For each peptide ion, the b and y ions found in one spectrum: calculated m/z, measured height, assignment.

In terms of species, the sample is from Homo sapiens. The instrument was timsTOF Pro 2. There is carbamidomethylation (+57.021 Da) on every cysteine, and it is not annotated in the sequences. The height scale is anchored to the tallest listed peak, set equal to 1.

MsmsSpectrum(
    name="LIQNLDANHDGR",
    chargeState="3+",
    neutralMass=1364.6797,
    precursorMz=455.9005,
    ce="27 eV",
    mz_array=[232.140, 335.157, 347.167, 392.670, 449.212, 469.277, 484.226, 506.234, 598.269, 669.306, 697.388, 784.333, 897.417, 1011.460, 1139.519],
    intensity_array=[0.26, 0.26, 0.67, 0.26, 0.51, 0.24, 0.97, 0.27, 1.00, 0.75, 0.16, 0.69, 0.27, 0.37, 0.06],
    ion=["y2+", "y6++", "y3+", "y7++", "y8++", "b4+", "y4+", "y9++", "y5+", "y6+", "b6+", "y7+", "y8+", "y9+", "y10+"]
)

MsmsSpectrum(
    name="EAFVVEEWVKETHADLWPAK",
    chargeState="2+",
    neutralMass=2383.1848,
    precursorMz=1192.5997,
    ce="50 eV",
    mz_array=[315.203, 447.224, 501.282, 614.366, 729.393, 800.430, 990.457, 1089.525, 1295.674, 1580.822],
    intensity_array=[0.48, 0.66, 1.00, 0.26, 0.32, 0.11, 0.40, 0.40, 0.12, 0.34],
    ion=["y3+", "b4+", "y4+", "y5+", "y6+", "y7+", "b8+", "b9+", "y11+", "y13+"]
)

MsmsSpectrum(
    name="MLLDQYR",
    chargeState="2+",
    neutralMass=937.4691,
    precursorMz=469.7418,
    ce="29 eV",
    mz_array=[338.182, 466.241, 581.268, 694.352, 807.436],
    intensity_array=[0.55, 0.55, 0.68, 1.00, 0.31],
    ion=["y2+", "y3+", "y4+", "y5+", "y6+"]
)

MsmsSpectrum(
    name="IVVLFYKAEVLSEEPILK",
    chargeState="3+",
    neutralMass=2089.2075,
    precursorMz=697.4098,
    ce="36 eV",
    mz_array=[312.228, 425.312, 470.334, 532.313, 572.381, 599.376, 678.393, 735.444, 759.924, 815.451, 928.535, 939.535, 1063.619, 1156.646, 1275.771],
    intensity_array=[0.42, 0.42, 0.23, 0.21, 0.18, 1.00, 0.10, 0.22, 0.26, 0.26, 0.51, 0.09, 0.21, 0.18, 0.09],
    ion=["b3+", "b4+", "y4+", "b9++", "b5+", "y5+", "y12++", "b6+", "y13++", "y7+", "y8+", "y16++", "b9+", "y10+", "b11+"]
)

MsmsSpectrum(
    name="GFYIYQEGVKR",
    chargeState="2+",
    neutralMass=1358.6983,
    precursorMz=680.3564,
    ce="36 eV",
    mz_array=[303.214, 368.160, 459.304, 481.245, 588.346, 644.308, 716.405, 879.468, 992.552, 1155.616],
    intensity_array=[0.24, 1.00, 0.32, 0.10, 0.05, 0.08, 0.21, 0.32, 0.31, 0.29],
    ion=["y2+", "b3+", "y4+", "b4+", "y5+", "b5+", "y6+", "y7+", "y8+", "y9+"]
)

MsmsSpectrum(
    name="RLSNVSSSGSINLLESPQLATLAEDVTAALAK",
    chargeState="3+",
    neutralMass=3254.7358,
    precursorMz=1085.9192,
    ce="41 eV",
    mz_array=[331.234, 402.271, 570.336, 574.356, 601.835, 658.352, 714.894, 779.415, 822.931, 849.967, 975.485, 988.531, 992.029, 1027.547, 1088.569, 1202.663, 1273.700, 1315.696, 1428.781, 1557.823],
    intensity_array=[0.92, 0.41, 0.45, 0.70, 0.48, 0.92, 0.11, 0.29, 0.68, 0.23, 0.43, 0.50, 1.00, 0.53, 0.28, 0.41, 0.33, 0.52, 0.13, 0.23],
    ion=["y3+", "y4+", "b5+", "y6+", "y12++", "b13++", "b14++", "b15++", "b16++", "y17++", "b10+", "y10+", "b19++", "b20++", "b11+", "y12+", "y13+", "b13+", "b14+", "b15+"]
)

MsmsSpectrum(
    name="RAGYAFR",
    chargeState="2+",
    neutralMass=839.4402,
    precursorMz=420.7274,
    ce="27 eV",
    mz_array=[175.119, 393.224, 448.230, 519.267, 556.288, 613.309, 666.336, 684.346],
    intensity_array=[0.26, 0.46, 0.32, 1.00, 0.21, 0.37, 0.27, 0.32],
    ion=["y1+", "y3+", "b4+", "b5+", "y4+", "y5+", "b6+", "y6+"]
)